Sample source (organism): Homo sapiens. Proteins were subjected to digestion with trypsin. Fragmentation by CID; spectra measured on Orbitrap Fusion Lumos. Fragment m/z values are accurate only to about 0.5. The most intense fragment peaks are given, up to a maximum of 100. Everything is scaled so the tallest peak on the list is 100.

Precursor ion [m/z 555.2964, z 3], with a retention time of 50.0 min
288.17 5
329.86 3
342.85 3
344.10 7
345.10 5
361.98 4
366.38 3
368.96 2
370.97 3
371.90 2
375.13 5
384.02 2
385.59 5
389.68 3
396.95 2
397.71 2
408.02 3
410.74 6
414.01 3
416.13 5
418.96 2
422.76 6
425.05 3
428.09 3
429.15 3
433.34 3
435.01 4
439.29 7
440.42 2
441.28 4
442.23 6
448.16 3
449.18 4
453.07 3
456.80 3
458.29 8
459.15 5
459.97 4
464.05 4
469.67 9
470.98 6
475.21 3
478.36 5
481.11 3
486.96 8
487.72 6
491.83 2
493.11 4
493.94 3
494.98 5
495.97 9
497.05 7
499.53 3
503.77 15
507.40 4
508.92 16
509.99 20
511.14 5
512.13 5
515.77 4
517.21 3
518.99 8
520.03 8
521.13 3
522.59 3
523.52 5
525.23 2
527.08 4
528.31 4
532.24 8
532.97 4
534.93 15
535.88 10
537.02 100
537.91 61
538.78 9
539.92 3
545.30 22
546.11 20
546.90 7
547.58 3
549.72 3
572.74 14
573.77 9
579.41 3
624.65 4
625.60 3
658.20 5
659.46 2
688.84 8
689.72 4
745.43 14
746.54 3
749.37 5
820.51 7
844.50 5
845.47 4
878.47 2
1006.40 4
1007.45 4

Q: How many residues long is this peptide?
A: The peptide has 15 residues.

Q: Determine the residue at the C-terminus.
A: Lysine [K].

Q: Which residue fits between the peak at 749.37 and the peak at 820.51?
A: Gap: 71.14 | Match: alanine (A) | Residue mass: 71.04

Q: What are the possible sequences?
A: LPWHNTAGGRAQEVK
Confidence in the match: confident
Competing matches: none close

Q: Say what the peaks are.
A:
y9^2	458.29
y10^2	508.92
b10-H2O^2	537.02
b11-NH3^2 or b11-H2O^2	572.74
b6	749.37
b7	820.51
y8	844.50

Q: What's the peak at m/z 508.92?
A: Peak at m/z 508.92, assigned y10^2: the last 10 residues (TAGGRAQEVK), charge 2+.

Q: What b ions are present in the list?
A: b6 and b7.